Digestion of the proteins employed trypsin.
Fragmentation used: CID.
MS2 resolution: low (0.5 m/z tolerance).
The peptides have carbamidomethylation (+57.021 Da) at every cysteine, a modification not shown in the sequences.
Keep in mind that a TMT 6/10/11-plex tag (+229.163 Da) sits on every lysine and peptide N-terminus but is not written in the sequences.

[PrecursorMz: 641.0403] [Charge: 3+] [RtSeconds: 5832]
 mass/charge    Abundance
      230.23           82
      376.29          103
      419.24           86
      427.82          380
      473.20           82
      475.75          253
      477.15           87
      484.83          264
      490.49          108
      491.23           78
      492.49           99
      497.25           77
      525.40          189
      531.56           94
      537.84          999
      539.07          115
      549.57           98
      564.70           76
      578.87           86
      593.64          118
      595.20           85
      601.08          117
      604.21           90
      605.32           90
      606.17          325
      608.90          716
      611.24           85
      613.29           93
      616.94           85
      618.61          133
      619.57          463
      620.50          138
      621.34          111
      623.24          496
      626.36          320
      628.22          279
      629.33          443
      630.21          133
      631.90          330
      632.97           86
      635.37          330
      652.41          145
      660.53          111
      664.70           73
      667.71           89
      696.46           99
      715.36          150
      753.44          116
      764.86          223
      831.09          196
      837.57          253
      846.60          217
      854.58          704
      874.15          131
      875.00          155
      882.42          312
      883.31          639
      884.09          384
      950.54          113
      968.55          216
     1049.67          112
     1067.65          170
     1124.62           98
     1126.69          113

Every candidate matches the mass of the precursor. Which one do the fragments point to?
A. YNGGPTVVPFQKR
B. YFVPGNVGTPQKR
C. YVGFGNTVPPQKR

Answer: C
Count of matched b and y ions: 5 for A, 5 for B and 14 for C.

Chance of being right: 0.99
Identified fragments: 854.58 -> y5, 427.82 -> y5^2, 635.37 -> prec-H2O^3, 484.83 -> b7^2, 837.57 -> y5-NH3, 764.86 -> y12^2, 968.55 -> b7, 525.40 -> b8-H2O^2, 1067.65 -> b8, 715.36 -> y11^2, 874.15 -> b12^2, 753.44 -> b5, 950.54 -> b7-H2O, 660.53 -> y3, 696.46 -> b4, 492.49 -> b2, 613.29 -> y9^2